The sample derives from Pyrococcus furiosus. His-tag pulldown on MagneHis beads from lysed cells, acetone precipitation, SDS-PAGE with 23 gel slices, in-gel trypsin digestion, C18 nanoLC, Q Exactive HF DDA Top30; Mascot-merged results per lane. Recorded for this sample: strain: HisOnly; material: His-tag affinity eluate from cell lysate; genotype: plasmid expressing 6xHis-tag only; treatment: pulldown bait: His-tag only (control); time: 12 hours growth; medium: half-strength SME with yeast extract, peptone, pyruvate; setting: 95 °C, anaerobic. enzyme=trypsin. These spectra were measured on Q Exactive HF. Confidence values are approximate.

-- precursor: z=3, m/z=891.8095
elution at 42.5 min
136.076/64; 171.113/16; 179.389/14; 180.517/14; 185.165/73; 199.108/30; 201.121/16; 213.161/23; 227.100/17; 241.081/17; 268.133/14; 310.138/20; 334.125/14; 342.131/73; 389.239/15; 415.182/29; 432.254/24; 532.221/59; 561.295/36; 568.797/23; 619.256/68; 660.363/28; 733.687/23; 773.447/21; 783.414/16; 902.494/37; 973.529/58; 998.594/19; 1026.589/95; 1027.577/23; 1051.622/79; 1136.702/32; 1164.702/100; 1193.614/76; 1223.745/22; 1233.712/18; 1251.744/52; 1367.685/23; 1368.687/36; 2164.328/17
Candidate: IVTNIRDLTPEDLGYAELVEERK
Conf.: probable
Molecular formula: C117H193N31O40
Calculated mass: 2672.4021 Da
Error: +1.7 ppm
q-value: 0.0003
Protein match: Thermosome subunit (PFDSM3638_09940, A0A5C0XS07)
Species: Pyrococcus furiosus
Precursor neutral mass: 2672.407 Da
Order not shown by the fragments: I1-V2, T3-T9, P10-L13, E21-K23
Peak assignments: 136.076 -> imm Y; 185.165 -> a2; 213.161 -> b2; 342.131 -> internal-PED; 415.182 -> internal-EDLG; 432.254 -> y3; 561.295 -> y4; 568.797 -> y9++; 660.363 -> y5; 773.447 -> y6; 902.494 -> y7; 973.529 -> y8; 998.594 -> a9; 1026.589 -> b9; 1193.614 -> y10